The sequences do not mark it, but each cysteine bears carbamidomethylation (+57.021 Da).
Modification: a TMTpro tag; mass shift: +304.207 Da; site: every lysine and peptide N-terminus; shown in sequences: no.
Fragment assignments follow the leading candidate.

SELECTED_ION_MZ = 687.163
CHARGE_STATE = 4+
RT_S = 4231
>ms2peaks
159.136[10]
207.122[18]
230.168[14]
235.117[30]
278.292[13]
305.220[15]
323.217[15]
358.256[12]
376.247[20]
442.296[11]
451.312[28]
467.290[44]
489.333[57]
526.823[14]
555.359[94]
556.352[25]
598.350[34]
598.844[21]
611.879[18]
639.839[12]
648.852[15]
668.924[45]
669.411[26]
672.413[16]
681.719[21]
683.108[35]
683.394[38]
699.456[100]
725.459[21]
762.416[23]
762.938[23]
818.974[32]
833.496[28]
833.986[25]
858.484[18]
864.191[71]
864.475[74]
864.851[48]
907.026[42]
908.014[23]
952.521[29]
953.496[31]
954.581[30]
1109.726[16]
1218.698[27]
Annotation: b1 376.247; y1 451.312; b6^2+ 467.290; b2 489.333; y4^2+ 555.359; b8^2+ 598.350; b9^2+ 648.852; y6^2+ 668.924; b4 699.456; y7^2+ 725.459; b11^2+ 762.416; b12^2+ 818.974; y9^2+ 833.496; b13-18^2+ 858.484; y10^2+ 907.026; y4 1109.726
Hits:
* ALPLPHFDTINLPEKK (near certain)
Mods: only the fixed ones; Formula: C110[13C]21H212N24[15N]6O32; Calculated mass: 2744.6411 Da; Bond coverage: 11 of 15; Observed mass: 2744.623 Da; Order not fixed by the main ion series: P3-L4, P5-H6, P13-K15

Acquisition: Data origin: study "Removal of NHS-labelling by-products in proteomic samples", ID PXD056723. Species listed for the study: Homo sapiens and Bos taurus. Proteolysis was carried out with trypsin. These are HCD spectra acquired on Orbitrap Ascend.